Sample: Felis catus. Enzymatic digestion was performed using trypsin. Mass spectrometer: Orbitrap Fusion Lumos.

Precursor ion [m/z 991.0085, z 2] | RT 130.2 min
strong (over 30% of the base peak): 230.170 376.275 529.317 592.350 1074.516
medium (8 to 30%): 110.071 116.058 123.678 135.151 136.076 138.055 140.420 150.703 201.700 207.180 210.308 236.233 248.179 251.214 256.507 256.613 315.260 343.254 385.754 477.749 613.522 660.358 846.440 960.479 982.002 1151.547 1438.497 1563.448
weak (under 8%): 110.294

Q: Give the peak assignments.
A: tag ion at 230.170, a1 at 315.260, b1 at 343.254, y1 at 376.275, b3 at 529.317, y3 at 592.350, b4 at 660.358, b5 at 846.440, b6 at 960.479, p-H2O++ at 982.002, b7 at 1074.516

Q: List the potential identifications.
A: [+229.1629]-LGEMWNNLSDSEK[+229.1629]
Probability: 0.99
Alternative assignments: -